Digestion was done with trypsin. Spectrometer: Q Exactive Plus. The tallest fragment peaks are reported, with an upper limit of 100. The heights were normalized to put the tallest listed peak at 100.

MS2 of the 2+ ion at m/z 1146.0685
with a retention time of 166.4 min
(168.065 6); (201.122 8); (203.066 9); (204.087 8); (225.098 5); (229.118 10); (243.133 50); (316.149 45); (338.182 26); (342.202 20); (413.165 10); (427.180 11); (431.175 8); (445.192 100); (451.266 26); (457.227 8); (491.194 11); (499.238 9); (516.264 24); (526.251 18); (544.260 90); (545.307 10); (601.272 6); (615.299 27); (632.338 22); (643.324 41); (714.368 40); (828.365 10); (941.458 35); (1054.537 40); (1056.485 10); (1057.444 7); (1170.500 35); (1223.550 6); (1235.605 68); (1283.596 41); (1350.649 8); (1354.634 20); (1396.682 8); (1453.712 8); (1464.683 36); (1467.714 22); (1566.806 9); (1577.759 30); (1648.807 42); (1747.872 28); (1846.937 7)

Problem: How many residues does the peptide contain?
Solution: 20 residues in total.

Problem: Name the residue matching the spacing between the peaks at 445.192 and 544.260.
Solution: The observed gap, 99.068, agrees with the residue mass of valine (V), 99.068.

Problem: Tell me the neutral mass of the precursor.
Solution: From (m/z − 1.00728) × 2 we get 2290.122 Da.

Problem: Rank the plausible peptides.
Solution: SDIEVVAINDPFMDISHLIY - 0.99

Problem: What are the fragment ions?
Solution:
445.19: b4
544.26: b5
1235.61: y10
243.13: internal IE
316.15: b3
1648.81: y14
643.32: b6
1283.60: b12-NH3
714.37: b7
1464.68: y12
1577.76: y13
1747.87: y15
451.27: internal ISHL
338.18: internal ISH
516.26: a5
632.34: y5
342.20: internal IEV
526.25: b5-H2O
491.19: internal DPFM
427.18: b4-H2O
229.12: internal DI
545.31: y4
203.07: b2
457.23: internal DIEV
1350.65: y11
201.12: internal IS
1846.94: y16
225.10: internal SH

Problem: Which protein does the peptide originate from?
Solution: Glyceraldehyde-3-phosphate dehydrogenase (PBANKA_1326400, A0A509AQ04), residues 26 to 45.

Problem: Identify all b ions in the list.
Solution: b2, b3, b4, b5, b6 and b7.

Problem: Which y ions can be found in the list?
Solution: y4, y5, y10, y11, y12, y13, y14, y15 and y16.